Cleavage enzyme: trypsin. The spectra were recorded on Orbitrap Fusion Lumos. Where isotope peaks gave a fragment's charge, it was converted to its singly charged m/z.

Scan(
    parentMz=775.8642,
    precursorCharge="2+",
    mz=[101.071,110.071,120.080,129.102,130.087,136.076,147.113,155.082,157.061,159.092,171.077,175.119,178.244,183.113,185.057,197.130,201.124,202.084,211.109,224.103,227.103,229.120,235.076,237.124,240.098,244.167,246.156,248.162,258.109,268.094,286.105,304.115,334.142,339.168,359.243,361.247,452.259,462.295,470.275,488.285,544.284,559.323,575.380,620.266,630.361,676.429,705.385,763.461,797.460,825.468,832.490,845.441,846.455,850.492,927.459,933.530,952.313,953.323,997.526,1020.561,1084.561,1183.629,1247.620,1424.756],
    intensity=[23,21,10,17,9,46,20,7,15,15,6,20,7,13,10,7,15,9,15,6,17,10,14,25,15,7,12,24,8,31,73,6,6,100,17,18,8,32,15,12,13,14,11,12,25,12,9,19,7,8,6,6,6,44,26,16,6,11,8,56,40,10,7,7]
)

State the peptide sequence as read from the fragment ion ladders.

A precursor at m/z 775.8642 with charge 2+ means a neutral mass of 1549.714 Da.

The y-ion series, read from the C-terminus, with a start of 19.018 (water plus a proton):
y1 147.113: +128.095 = K
y2 248.162: +101.049 = T
y3 361.247: +113.085 = L/I
y4 462.295: +101.048 = T
y5 575.380: +113.085 = L/I
y6 676.429: +101.049 = T
y7 763.461: +87.032 = S
y8 850.492: +87.031 = S
y9 997.526: +147.034 = M(+15.99)
y10 1084.561: +87.035 = S
y11 1247.620: +163.059 = Y
What remains between the final y ion and the whole peptide (MH+)? 303.10 = unidentified residues

What the steps support is {303.10}YSM(ox)SSTLTLTK; they leave the rest open. L = Leu or Ile.

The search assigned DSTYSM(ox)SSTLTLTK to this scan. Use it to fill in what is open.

The gap of 303.10 is DST, calculated 303.107.
Its calculated mass is 1549.718 Da, and the precursor gives 1549.714.

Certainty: 0.99
Interpreted peaks: b3-H2O 286.105, y10-CH4SO 1020.561, imm(Y) 136.076, y8 850.492, y10 1084.561, y4 462.295, y2 248.162, y1 147.113, y7 763.461, y3 361.247, y1-H2O 129.102, y9-CH4SO 933.530, y6 676.429, y5 575.380, y11-CH4SO 1183.629, b2-H2O 185.057, y1-NH3 130.087, y9 997.526, y11 1247.620, b3 304.115